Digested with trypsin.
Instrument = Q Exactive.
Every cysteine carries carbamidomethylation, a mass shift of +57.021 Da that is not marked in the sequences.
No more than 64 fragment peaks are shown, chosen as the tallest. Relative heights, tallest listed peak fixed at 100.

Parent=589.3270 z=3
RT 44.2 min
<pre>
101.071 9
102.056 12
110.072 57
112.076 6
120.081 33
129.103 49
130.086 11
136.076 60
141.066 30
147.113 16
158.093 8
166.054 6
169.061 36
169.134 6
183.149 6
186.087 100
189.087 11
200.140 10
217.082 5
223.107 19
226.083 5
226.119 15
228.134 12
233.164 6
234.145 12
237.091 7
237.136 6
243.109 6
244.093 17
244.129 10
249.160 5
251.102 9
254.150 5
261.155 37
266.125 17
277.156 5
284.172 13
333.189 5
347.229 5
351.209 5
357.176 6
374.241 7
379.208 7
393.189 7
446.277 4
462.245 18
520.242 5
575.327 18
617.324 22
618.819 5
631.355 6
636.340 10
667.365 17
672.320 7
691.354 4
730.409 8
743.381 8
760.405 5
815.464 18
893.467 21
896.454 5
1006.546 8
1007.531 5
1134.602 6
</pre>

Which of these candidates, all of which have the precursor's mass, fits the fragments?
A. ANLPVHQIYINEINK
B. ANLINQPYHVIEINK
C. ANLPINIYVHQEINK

A
Matched fragment ions of the b and y series: 12 for A, 4 for B and 4 for C.

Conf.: confident
Annotation: 147.113: y(1), 261.155: y(2), 374.241: y(3), 617.324: y(5), 730.409: y(6), 893.467: y(7), 1006.546: y(8), 1134.602: y(9), 636.340: y(10)++, 186.087: b(2), 760.405: b(7), 575.327: b(10)++, 129.103: y(1)-H2O, 130.086: y(1)-NH3, 244.129: y(2)-NH3, 169.061: b(2)-NH3, 743.381: b(7)-NH3, 158.093: a(2), 200.140: int. NL-CO, 226.083: int. NE-H2O, 228.134: int. NL, 237.136: int. VH, 244.093: int. NE, 249.160: int. IY-CO, 266.125: int. HQ, 277.156: int. IY, 357.176: int. INE, 379.208: int. HQI, 462.245: int. PVHQ, 520.242: int. YINE, 101.071: imm. Q, 102.056: imm. E, 110.072: imm. H, 136.076: imm. Y